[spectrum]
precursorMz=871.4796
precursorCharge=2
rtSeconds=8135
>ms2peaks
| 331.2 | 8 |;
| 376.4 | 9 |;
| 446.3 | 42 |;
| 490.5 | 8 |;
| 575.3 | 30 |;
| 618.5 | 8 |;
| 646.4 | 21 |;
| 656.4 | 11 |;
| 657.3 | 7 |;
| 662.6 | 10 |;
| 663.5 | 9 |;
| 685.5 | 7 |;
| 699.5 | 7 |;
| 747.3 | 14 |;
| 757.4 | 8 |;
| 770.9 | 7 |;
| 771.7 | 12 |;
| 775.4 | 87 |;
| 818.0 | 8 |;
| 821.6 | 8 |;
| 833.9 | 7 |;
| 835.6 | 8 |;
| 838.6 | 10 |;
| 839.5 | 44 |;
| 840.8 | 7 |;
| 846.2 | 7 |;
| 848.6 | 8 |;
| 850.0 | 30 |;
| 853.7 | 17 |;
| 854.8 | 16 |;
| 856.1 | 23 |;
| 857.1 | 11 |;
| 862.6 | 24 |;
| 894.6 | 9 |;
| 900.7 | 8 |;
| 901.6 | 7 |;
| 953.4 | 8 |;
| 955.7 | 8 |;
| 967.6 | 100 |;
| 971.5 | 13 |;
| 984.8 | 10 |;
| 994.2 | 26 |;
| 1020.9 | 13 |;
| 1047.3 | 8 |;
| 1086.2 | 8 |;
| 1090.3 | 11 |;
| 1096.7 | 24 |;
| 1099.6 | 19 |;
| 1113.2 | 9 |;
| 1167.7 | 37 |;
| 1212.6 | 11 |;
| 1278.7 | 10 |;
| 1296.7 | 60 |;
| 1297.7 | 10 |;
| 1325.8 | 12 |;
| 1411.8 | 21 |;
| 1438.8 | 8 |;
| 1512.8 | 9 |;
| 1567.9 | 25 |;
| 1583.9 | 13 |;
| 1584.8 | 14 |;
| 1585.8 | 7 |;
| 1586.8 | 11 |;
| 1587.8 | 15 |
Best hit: (+229.16)-TDEAEPVGALLLER (prob. 0.99)
Modifications: a TMT 6/10/11-plex tag on the N-terminus; Elemental formula: C73[13C]4H129N18[15N]O26; Theoretical neutral mass: 1740.9461 Da; Mass error: -0.8 ppm; Intensity explained: 54%; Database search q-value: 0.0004; Protein's organism: Homo sapiens; Precursor neutral mass: 1740.945 Da
Marked peaks: b1 (331.2) | b2 (446.3) | b3 (575.3) | b4 (646.4) | a5 (747.3) | b5-H2O (757.4) | b5 (775.4) | precursor-H2O++ (862.6) | b7-H2O (953.4) | y9 (967.6) | b7 (971.5) | y10 (1096.7) | b9 (1099.6) | y11 (1167.7) | b10 (1212.6) | y12 (1296.7) | y12 M+1 (1297.7) | b11 (1325.8) | y13 (1411.8) | b12 (1438.8) | b13 (1567.9)

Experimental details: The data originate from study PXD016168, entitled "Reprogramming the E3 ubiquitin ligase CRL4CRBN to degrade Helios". The sample is from Homo sapiens. Protease used: trypsin. Acquisition: CID on Orbitrap Fusion Lumos. Fragments were measured at unit resolution, so match them within 0.5 m/z.